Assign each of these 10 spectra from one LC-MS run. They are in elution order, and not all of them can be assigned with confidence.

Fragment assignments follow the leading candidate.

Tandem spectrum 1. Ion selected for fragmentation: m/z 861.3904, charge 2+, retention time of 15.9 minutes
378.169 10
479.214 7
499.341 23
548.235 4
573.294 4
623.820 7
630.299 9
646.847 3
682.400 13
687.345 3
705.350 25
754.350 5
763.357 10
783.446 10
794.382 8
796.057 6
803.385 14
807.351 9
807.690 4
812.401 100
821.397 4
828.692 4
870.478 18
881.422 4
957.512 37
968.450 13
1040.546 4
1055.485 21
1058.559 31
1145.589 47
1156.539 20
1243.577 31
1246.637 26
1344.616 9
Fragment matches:
  378.17 b3
  479.21 b4
  499.34 y4
  548.24 b5-H2O
  573.29 y12-H3PO4^2
  623.82 y13-H3PO4^2
  682.40 y7-H3PO4
  705.35 y6-H2O
  754.35 y14^2
  763.36 y7-NH3
  783.45 y8-H3PO4
  812.40 precursor-H3PO4^2
  870.48 y9-H3PO4
  881.42 y8
  957.51 y10-H3PO4
  968.45 y9
  1055.49 y10
  1058.56 y11-H3PO4
  1145.59 y12-H3PO4
  1156.54 y11
  1243.58 y12
  1246.64 y13-H3PO4
  1344.62 y13
Candidates, best first:
1. VDYTSTSSTGGS[Phospho]PVRK, probability 0.98
Calculated monoisotopic mass: 1720.7669 Da
Bond coverage: 8 of 15
Protein's organism: Homo sapiens
Neutral mass: 1720.766 Da
Cleavage: one end was not made by the enzyme

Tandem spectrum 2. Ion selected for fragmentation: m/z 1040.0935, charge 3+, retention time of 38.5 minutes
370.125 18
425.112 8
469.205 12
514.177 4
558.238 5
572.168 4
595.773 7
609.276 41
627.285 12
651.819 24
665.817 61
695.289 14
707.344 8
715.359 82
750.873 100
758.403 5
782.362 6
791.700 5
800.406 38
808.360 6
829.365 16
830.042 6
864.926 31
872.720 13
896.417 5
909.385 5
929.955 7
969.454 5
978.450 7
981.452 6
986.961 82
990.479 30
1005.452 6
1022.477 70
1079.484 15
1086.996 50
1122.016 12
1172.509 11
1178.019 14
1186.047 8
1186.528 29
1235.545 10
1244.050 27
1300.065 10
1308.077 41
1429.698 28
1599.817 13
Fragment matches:
  558.24 b6
  609.28 b12^2
  665.82 b13^2
  695.29 b7
  715.36 b14^2
  750.87 b15^2
  800.41 b16^2
  864.93 b17^2
  978.45 b19-NH3^2
  986.96 b19^2
  1022.48 b20^2
  1087.00 b21^2
  1186.05 b23-H3PO4^2
  1308.08 b25-H3PO4^2
  1429.70 b14
  1599.82 b16
Candidates, best first:
1. C[Carbamidomethyl]GSGPVHISGQHLVAVEEDAES[Phospho]EDEEEE, probability 0.90
Calculated monoisotopic mass: 3117.2394 Da
Bond coverage: 11 of 27
Protein's organism: Homo sapiens
Neutral mass: 3117.259 Da
Cleavage: one end was not made by the enzyme

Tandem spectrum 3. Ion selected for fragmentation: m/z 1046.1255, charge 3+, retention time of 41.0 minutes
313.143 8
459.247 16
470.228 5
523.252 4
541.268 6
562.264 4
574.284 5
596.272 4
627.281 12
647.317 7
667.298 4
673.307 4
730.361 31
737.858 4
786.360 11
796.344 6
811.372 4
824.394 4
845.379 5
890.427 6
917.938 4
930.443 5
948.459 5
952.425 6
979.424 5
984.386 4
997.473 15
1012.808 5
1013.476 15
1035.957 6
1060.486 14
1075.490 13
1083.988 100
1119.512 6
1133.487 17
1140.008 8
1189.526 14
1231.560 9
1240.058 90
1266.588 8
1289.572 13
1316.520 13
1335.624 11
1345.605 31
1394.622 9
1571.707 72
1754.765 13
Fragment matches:
  459.25 y3
  470.23 b5-H2O
  541.27 b6-H2O
  574.28 y4
  673.31 y12^2
  730.36 y6
  786.36 y14^2
  845.38 y7
  1012.81 precursor-H3PO4^3
  1060.49 y9
  1189.53 y10
  1345.61 y12
  1571.71 y14
  1754.77 y17-H3PO4
Candidates, best first:
1. SLASEAPSQPSLNGGS[Phospho]PEGVESQDGVDHFR via the M+2 peak, probability 0.60
2. SLASEAPSQPS[Phospho]LNGGSPEGVESQDGVDHFR via the M+2 peak, probability 0.10
3. SLASEAPS[Phospho]QPSLNGGSPEGVESQDGVDHFR via the M+2 peak, probability 0.05
4. S[Phospho]LASEAPSQPSLN[Deamidated]GGSPEGVESQDGVDHFR via the M+1 peak, probability 0.05
Neutral mass: 3135.355 Da (M+2 peak)

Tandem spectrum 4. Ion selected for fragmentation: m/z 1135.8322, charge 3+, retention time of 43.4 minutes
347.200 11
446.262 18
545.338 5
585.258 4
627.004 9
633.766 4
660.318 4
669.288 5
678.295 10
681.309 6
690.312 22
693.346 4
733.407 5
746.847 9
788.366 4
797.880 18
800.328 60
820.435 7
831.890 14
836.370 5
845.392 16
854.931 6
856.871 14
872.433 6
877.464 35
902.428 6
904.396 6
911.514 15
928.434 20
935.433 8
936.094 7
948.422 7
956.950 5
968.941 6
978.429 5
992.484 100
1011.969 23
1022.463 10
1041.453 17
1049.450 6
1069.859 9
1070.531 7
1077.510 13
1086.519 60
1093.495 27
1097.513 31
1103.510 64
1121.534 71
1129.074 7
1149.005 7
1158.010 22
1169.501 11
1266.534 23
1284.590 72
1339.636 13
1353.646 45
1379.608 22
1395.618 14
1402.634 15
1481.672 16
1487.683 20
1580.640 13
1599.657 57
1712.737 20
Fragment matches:
  446.26 y4
  545.34 y5
  585.26 b10^2
  669.29 b12-H2O^2
  678.30 b12^2
  733.41 y7
  800.33 b14^2
  820.44 y8
  856.87 b15^2
  877.46 y9
  904.40 b16-H2O^2
  948.42 b17-NH3^2
  956.95 b17^2
  992.48 y10
  1011.97 b18-H2O^2
  1041.45 b9
  1103.51 y11-H2O
  1121.53 y11
  1169.50 b10
  1379.61 y24^2
  1599.66 b14
  1712.74 b15
Candidates, best first:
1. DFAPSEKHEQADEDLLSQY[Phospho]EN[Deamidated]GSSTVVEAK via the M+1 peak, probability 0.85
Calculated monoisotopic mass: 3403.4617 Da
Bond coverage: 14 of 29
Protein's organism: Homo sapiens
Neutral mass: 3404.475 Da (M+1 peak)

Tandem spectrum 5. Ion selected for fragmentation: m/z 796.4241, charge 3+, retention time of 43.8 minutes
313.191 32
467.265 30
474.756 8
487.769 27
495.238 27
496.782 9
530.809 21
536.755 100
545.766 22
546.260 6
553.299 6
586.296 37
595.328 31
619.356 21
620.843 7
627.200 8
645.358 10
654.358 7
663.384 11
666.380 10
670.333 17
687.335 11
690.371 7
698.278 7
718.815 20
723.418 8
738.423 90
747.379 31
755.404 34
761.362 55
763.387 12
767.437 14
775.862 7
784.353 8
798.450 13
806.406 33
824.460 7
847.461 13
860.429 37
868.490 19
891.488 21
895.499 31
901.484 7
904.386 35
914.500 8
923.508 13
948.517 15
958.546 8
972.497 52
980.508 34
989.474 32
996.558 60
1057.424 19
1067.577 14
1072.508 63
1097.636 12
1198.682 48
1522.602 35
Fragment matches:
  467.27 internal PQQI
  495.24 b9^2
  536.76 b10-H2O^2
  545.77 b10^2
  586.30 b11-H2O^2
  663.38 b7-H3PO4
  687.34 b13-H2O^2
  761.36 b7
  860.43 b8
  891.49 b9-H3PO4
  923.51 b18-H3PO4^2
  972.50 b18^2
  989.47 b9
  1072.51 b10-H2O
  1097.64 y10
  1198.68 y11
Candidates, best first:
1. TS[Phospho]PKPAVVETVTTAKPQQIQAL, probability 0.85
Calculated monoisotopic mass: 2386.2509 Da
Bond coverage: 7 of 21
Protein's organism: Homo sapiens
Neutral mass: 2386.250 Da
Cleavage: one end was not made by the enzyme

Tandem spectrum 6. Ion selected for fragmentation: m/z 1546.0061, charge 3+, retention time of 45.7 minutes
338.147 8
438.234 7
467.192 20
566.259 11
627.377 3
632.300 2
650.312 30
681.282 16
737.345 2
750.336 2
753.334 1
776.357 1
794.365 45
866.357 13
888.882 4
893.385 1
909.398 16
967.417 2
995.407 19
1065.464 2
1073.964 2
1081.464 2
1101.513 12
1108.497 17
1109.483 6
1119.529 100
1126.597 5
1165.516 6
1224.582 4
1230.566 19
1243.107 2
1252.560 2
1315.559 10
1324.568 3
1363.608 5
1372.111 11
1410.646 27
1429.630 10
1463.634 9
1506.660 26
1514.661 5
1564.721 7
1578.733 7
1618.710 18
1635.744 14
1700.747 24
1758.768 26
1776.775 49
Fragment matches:
  866.36 y8
  888.88 b13^2
  1224.58 b9-NH3
  1324.57 b20-NH3^2
  1429.63 y13
  1758.77 b13-H2O
  1776.78 b13
Candidates, best first:
1. VLRGC[Carbamidomethyl]WLLY[Phospho]YQEDMFVN[Deamidated]HC[Carbamidomethyl]VLEEGLYADLTSC[Carbamidomethyl]GC[Carbamidomethyl]PASK via the M+1 peak, probability 0.30
2. VLRGC[Carbamidomethyl]WLLY[Phospho]YQEDMFVNHC[Carbamidomethyl]VLEEGLYADLTSC[Carbamidomethyl]GC[Carbamidomethyl]PASK via the M+2 peak, probability 0.20
3. VLRGC[Carbamidomethyl]WLLYY[Phospho]QEDMFVNHC[Carbamidomethyl]VLEEGLYADLTSC[Carbamidomethyl]GC[Carbamidomethyl]PASK via the M+2 peak, probability 0.10
Neutral mass: 4634.996 Da (M+1 peak)

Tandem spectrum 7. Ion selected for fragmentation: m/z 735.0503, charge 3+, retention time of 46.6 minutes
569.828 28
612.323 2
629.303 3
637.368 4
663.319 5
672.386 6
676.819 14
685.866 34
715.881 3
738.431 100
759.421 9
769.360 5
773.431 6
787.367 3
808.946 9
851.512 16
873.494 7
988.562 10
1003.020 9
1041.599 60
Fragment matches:
  676.82 b13^2
  738.43 y8
  773.43 y16^2
  808.95 y17^2
  851.51 y9
  988.56 y10
  1003.02 y20^2
Candidates, best first:
1. PTMEQAVQTASAHLPAPAAVGR, probability 0.90
Calculated monoisotopic mass: 2202.1215 Da
Bond coverage: 6 of 21
Protein's organism: Homo sapiens
Neutral mass: 2202.129 Da
Cleavage: one end was not made by the enzyme

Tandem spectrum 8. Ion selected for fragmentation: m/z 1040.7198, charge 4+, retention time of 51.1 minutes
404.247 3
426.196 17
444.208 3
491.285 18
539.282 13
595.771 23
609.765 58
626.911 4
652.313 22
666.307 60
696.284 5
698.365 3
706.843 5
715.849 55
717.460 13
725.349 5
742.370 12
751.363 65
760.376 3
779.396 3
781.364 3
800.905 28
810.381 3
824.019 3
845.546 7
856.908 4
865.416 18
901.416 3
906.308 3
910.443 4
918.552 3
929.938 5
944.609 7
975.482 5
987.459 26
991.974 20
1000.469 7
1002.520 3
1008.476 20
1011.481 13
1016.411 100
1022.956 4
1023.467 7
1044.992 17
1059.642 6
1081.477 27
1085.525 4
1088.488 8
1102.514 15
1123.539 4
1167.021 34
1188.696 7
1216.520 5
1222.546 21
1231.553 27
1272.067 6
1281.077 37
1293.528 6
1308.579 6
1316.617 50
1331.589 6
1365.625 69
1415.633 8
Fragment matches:
  404.25 y4
  444.21 b13^3
  491.29 y5
  706.84 b14-NH3^2
  717.46 y7
  742.37 b15-NH3^2
  779.40 y14-H2O^2
  845.55 y8
  910.44 y16^2
  944.61 y9
  1000.47 y37^4
  1044.99 y19-H3PO4^2
  1059.64 y10
  1102.51 y20-H3PO4^2
  1167.02 y21-H3PO4^2
  1188.70 y11
  1231.55 y22-H3PO4^2
  1281.08 y23-H3PO4^2
  1316.62 y24-H3PO4^2
Candidates, best first:
1. C[Carbamidomethyl]GSGPVHISGQHLVAVEEDAES[Phospho]EDEEEEDVKLLSISGK via the M+1 peak, probability 0.90
Calculated monoisotopic mass: 4157.8624 Da
Bond coverage: 10 of 37
Protein's organism: Homo sapiens
Neutral mass: 4158.850 Da (M+1 peak)

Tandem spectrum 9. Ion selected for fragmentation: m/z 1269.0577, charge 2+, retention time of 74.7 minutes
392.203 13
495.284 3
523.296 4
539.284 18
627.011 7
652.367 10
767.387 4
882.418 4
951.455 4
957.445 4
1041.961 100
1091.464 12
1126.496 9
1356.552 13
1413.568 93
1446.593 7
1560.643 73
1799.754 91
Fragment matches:
  539.28 y5
  652.37 y6
  767.39 y7
  882.42 y8
  1041.96 y20-H3PO4^2
  1126.50 y10
  1356.55 y12
  1413.57 y13
  1560.64 y14
  1799.75 y17-H3PO4
Candidates, best first:
1. LLEPSVGS[Phospho]LFGDDEDDDLFSSAK via the M+1 peak, probability 0.80
2. LLEPS[Phospho]VGSLFGDDEDDDLFSSAK via the M+1 peak, probability 0.10
Neutral mass: 2536.101 Da (M+1 peak)

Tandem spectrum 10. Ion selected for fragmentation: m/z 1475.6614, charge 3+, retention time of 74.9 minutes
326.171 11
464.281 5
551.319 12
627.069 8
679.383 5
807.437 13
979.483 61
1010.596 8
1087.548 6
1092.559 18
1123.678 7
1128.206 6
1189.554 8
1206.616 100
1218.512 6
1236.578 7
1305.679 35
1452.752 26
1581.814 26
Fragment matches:
  326.17 internal PEV
  464.28 y4
  551.32 y5
  679.38 y6
  807.44 y7
  979.48 y9
  1010.60 b10
  1092.56 y10
  1123.68 b11
  1206.62 y11
  1305.68 y12
  1452.75 y13
  1581.81 y14
Candidates, best first:
1. TASIKPEVALLDTQDMENMS[Phospho]DDDGWEFVNLGDQQSFGIK via the M+1 peak, probability 0.50
2. TASIKPEVALLDT[Phospho]QDMENMSDDDGWEFVNLGDQQSFGIK via the M+1 peak, probability 0.30
Neutral mass: 4423.962 Da (M+1 peak)

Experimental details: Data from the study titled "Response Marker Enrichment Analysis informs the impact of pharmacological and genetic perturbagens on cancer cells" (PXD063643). Species: Homo sapiens. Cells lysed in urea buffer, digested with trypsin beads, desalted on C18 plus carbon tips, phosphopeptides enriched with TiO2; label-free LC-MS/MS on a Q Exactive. Recorded for this sample: strain: P31/FUJ; material: acute myeloid leukaemia cell line cells; health: acute myeloid leukaemia; treatment: cytarabine; dose: 2 µM; time: 6 h; extract: phosphopeptide enrichment (TiO2). The digesting enzyme was trypsin. For these measurements the instrument was Q Exactive.